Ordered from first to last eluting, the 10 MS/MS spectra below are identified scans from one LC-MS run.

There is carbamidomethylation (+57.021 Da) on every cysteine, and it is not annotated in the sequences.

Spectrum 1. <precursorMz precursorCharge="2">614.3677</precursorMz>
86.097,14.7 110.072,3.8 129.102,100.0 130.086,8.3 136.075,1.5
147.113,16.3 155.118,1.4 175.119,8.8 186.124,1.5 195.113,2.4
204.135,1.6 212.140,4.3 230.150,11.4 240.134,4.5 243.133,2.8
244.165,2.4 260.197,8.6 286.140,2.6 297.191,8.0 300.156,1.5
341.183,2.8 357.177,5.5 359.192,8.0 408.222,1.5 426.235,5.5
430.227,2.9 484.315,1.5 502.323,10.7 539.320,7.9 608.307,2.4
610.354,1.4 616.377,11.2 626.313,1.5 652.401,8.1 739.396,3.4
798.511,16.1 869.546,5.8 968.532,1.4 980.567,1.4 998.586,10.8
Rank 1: TKEAPAKEILK
Reliability: almost certain, 99%
Chemical formula: C55H98N14O17
Residues the ladder does not order: T1-K2, P5-K7, E8-I9
Explained peaks:
86.097,immonium L/I
129.102,y1-H2O
130.086,y1-NH3
147.113,y1
212.140,b2-H2O
230.150,b2
240.134,internal-APA
260.197,y2
297.191,internal-PAK
341.183,b3-H2O
359.192,b3
426.235,internal-KEAP
430.227,b4
484.315,y4-H2O
502.323,y4
539.320,internal-PAKEI
652.401,internal-PAKEIL
798.511,y7
869.546,y8
968.532,b9
980.567,y9-H2O
998.586,y9

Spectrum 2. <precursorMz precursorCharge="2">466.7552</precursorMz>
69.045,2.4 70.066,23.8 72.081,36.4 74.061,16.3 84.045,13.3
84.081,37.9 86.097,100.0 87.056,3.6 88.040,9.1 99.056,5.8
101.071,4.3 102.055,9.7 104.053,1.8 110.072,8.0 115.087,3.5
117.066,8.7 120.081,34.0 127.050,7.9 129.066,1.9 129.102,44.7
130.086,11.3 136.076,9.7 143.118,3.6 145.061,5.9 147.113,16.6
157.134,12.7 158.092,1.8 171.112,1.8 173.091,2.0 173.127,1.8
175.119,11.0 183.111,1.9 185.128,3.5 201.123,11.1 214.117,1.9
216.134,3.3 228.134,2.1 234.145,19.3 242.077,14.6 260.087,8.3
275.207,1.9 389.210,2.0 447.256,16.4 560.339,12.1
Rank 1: GSDLLGGVSK
Reliability: almost certain, 99%
Chemical formula: C39H69N11O15
Residues the ladder does not order: G1-S2, G6-V8
Explained peaks:
72.081,immonium V
84.081,immonium K-NH3
86.097,immonium L/I
88.040,immonium D
117.066,a2
127.050,b2-H2O
129.102,y1-H2O
130.086,y1-NH3
143.118,internal-LG-CO
145.061,b2
147.113,y1
171.112,internal-LG
214.117,internal-GGV
216.134,y2-H2O
228.134,internal-LGG
234.145,y2
242.077,b3-H2O
260.087,b3
447.256,y5
560.339,y6

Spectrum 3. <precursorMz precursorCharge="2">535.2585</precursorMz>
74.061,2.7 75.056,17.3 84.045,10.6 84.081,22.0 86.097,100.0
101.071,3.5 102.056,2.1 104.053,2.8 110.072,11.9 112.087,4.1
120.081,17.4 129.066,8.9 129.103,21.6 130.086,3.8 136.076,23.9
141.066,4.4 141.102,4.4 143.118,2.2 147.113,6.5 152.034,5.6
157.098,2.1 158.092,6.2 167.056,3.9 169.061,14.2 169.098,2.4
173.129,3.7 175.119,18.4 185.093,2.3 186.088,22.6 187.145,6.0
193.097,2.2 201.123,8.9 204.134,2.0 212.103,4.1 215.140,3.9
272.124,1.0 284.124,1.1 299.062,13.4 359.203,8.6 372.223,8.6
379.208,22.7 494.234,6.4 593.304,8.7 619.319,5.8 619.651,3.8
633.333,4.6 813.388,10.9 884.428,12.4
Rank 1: GQAGYVDFGR
Reliability: almost certain, 99%
Chemical formula: C47H68N14O15
Residues the ladder does not order: G1-Q2, G4-Y5, F8-G9
Explained peaks:
84.045,immonium Q-NH3
101.071,immonium Q
112.087,immonium R-NH3
120.081,immonium F
136.076,immonium Y
158.092,a2
169.061,b2-NH3
175.119,y1
186.088,b2
379.208,y3
494.234,y4
593.304,y5
813.388,y7
884.428,y8

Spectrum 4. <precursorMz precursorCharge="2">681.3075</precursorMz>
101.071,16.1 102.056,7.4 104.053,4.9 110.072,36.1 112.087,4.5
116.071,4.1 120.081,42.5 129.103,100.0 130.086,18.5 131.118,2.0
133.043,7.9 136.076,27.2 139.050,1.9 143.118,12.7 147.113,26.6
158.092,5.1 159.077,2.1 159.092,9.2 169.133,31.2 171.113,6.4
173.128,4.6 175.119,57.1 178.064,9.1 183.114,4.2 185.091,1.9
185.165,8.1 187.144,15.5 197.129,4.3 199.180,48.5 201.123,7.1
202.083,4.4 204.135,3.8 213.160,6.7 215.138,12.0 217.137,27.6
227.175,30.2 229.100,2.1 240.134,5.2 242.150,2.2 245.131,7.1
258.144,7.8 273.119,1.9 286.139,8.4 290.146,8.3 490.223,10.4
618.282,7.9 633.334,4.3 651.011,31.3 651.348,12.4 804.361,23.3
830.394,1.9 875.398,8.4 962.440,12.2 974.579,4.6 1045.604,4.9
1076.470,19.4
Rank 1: DGINSAWQAEDR
Reliability: almost certain, 99%
Chemical formula: C56H84N18O22
Residues the ladder does not order: D1-I3, A9-E10
Explained peaks:
101.071,immonium Q
102.056,immonium E
112.087,immonium R-NH3
158.092,y1-NH3
159.092,immonium W
175.119,y1
258.144,a3
273.119,y2-NH3
286.139,b3
290.146,y2
490.223,y4
618.282,y5
804.361,y6
875.398,y7
962.440,y8
1076.470,y9

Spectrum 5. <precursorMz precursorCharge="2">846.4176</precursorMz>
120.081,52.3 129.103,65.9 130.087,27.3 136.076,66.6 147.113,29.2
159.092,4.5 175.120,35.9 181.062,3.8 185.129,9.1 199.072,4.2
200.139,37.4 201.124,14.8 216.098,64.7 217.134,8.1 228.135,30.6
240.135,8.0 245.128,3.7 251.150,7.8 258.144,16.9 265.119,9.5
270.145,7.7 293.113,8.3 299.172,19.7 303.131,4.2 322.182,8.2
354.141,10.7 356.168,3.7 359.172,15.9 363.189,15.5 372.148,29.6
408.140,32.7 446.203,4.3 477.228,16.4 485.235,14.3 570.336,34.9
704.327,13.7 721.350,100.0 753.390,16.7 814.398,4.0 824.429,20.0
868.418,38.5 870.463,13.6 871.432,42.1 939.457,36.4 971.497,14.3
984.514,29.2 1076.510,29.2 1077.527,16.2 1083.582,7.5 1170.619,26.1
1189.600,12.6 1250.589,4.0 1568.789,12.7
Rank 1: SQSSILHAFPFNSEK
Reliability: highly likely, 90%
Chemical formula: C76H114N20O24
Residues the ladder does not order: S1-Q2, S4-I5, P10-F11, S13-E14
Explained peaks:
120.081,immonium F
129.103,y1-H2O
130.087,y1-NH3
147.113,y1
199.072,b2-NH3
201.124,internal-SI
216.098,b2
217.134,internal-FP-CO
245.128,internal-FP
251.150,internal-LH
258.144,y2-H2O
303.131,b3
359.172,internal-PFN
363.189,y3
372.148,b4-H2O
446.203,internal-PFNS
477.228,y4
485.235,b5-H2O
704.327,y6-NH3
721.350,y6
753.390,b7
824.429,b8
868.418,y7
939.457,y8
971.497,b9
1076.510,y9
1189.600,y10

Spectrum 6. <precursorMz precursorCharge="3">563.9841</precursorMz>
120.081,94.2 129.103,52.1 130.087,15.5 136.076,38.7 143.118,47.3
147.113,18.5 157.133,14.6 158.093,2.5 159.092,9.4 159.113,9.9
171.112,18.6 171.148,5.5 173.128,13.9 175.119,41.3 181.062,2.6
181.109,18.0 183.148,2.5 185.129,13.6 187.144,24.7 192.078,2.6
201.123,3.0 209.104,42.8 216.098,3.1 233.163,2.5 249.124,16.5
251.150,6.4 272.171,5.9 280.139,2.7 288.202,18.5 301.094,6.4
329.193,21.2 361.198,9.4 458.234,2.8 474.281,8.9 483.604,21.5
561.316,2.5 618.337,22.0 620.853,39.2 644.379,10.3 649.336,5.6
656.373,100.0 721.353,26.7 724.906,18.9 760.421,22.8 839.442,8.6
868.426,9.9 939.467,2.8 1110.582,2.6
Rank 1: GIAHALATVLREEGPR
Reliability: almost certain, 99%
Chemical formula: C73H124N24O22
Residues the ladder does not order: G1-I2, L6-L10, R11-E12
Explained peaks:
143.118,a2
158.093,y1-NH3
171.112,b2
175.119,y1
272.171,y2
280.139,internal-AHA
329.193,y3
361.198,b4-H2O
458.234,y4
474.281,b10++
483.604,y13+++
620.853,y11++
656.373,y12++
724.906,y13++
760.421,y14++
839.442,y7-NH3
1110.582,y10-NH3

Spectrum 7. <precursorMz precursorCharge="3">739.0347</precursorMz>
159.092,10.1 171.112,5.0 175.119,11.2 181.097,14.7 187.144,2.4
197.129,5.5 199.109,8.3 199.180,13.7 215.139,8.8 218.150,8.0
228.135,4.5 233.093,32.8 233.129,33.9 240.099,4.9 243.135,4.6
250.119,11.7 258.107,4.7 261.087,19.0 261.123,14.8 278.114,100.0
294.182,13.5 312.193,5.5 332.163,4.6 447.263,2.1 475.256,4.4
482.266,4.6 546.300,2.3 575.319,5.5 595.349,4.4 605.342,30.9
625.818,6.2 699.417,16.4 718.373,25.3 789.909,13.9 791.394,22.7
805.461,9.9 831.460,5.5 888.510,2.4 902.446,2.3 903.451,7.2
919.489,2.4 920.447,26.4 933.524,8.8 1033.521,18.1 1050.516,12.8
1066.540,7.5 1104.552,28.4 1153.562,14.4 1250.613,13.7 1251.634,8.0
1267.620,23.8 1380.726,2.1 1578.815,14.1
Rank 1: YNVPYPTLYAIESENKDAK
Reliability: almost certain, 99%
Chemical formula: C101H151N23O33
Residues the ladder does not order: Y1-N2, V3-Y5, P6-T7, S13-E14, N15-D17, A18-K19
Explained peaks:
171.112,internal-PT-CO
181.097,internal-PT-H2O
187.144,internal-TL-CO
197.129,internal-VP
199.109,internal-PT
215.139,internal-TL
218.150,y2
233.129,internal-PY-CO
243.135,internal-IE
250.119,a2
261.087,b2-NH3
261.123,internal-PY
278.114,b2
294.182,internal-PTL-H2O
312.193,internal-PTL
475.256,internal-YPTL
575.319,y5
789.909,y14++
791.394,y7
920.447,y8
1033.521,y9
1104.552,y10
1250.613,y11-NH3
1267.620,y11
1380.726,y12
1578.815,y14

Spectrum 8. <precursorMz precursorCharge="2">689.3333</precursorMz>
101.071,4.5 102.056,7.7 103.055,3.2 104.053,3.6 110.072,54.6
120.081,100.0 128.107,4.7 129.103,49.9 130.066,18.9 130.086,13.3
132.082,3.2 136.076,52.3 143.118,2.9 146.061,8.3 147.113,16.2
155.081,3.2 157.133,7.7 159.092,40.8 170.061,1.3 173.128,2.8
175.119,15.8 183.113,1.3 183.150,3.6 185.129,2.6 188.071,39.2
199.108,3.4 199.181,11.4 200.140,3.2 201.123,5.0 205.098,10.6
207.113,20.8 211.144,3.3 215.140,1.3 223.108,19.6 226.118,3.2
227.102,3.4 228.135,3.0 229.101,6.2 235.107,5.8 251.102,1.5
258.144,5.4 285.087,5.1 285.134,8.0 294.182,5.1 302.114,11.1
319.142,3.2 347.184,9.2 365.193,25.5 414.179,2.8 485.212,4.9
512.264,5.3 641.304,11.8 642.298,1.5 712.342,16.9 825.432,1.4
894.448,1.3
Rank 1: NLHFEAISFNW
Reliability: almost certain, 99%
Chemical formula: C66H88N16O17
Residues the ladder does not order: N1-L2, S8-F9
Explained peaks:
102.056,immonium E
110.072,immonium H
120.081,immonium F
157.133,internal-AI-CO
159.092,immonium W
173.128,internal-IS-CO
183.113,internal-IS-H2O
185.129,internal-AI
200.140,a2
201.123,internal-IS
205.098,y1
207.113,internal-SF-CO
228.135,b2
235.107,internal-SF
285.134,internal-HF
302.114,y2-NH3
319.142,y2
347.184,b3-H2O
365.193,b3
414.179,internal-HFE
512.264,b4
641.304,b5
712.342,b6
825.432,b7
894.448,b8-H2O

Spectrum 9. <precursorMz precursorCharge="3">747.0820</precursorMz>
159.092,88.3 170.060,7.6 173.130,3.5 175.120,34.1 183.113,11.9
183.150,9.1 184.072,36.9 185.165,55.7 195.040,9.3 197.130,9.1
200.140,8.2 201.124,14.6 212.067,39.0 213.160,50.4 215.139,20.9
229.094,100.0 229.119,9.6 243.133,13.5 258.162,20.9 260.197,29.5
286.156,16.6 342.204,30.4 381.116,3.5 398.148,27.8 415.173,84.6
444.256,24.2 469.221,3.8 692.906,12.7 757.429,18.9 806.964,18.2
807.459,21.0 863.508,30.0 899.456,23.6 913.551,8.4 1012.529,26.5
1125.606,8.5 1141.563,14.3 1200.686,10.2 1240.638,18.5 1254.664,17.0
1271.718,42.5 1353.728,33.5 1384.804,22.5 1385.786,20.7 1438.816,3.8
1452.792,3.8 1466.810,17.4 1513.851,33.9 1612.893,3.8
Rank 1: NNWVLVEIACTRPALELIK
Reliability: almost certain, 99%
Chemical formula: C101H167N27O28S
Residues the ladder does not order: C10-L17, I18-K19
Explained peaks:
159.092,immonium W
185.165,internal-VL-CO
201.124,internal-VE-CO
212.067,b2-NH3
213.160,internal-VL
215.139,internal-EI-CO
229.094,b2
229.119,internal-VE
243.133,internal-EI
258.162,internal-WV-CO
260.197,y2
286.156,internal-WV
342.204,internal-LVE
398.148,b3-NH3
415.173,b3
692.906,y12++
757.429,y13++
806.964,y14++
807.459,y14++ M+1
863.508,y15++
1200.686,y10
1271.718,y11
1384.804,y12
1513.851,y13

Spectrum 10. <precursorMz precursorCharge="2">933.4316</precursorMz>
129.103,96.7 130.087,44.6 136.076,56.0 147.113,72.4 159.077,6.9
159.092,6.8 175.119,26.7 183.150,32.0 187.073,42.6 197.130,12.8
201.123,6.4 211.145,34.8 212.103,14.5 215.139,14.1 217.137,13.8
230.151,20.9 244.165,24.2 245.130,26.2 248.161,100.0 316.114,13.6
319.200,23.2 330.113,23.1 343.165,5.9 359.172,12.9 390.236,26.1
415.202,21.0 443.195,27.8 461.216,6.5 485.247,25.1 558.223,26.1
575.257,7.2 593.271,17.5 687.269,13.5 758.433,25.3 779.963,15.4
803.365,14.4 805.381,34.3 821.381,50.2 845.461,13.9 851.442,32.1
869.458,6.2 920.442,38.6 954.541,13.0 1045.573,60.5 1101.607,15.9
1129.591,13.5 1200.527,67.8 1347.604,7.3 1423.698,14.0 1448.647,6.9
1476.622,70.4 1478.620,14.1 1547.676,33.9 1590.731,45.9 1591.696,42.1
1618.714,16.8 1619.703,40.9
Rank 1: [-17.0265]-QSMLDEIERDFEAATK
Reliability: almost certain, 99%
Chemical formula: C79H124N20O30S
Residues the ladder does not order: Q1-M3, I7-D10
Explained peaks:
129.103,y1-H2O
130.087,y1-NH3
147.113,y1
230.151,y2-H2O
248.161,y2
319.200,y3
330.113,b3
390.236,y4
415.202,a4
443.195,b4
558.223,b5
687.269,b6
920.442,y8-NH3
1200.527,b10
1347.604,b11
1448.647,a12
1476.622,b12
1547.676,b13
1618.714,b14

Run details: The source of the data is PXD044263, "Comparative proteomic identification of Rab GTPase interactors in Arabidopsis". Species: Arabidopsis thaliana. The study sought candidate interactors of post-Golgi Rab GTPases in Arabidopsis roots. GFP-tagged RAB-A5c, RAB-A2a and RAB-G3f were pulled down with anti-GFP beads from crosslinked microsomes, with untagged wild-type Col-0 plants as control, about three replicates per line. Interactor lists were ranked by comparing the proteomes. Sample conditions: strain: Col-0; material: roots; treatment: naphthyl acetic acid; dose: 5 µM; time: 3 days after treatment (17 days growth); medium: 0.3x Murashige and Skoog, 1% sucrose, liquid; extract: anti-GFP co-immunoprecipitation of crosslinked microsomes. Digestion: trypsin. The instrument was Q Exactive.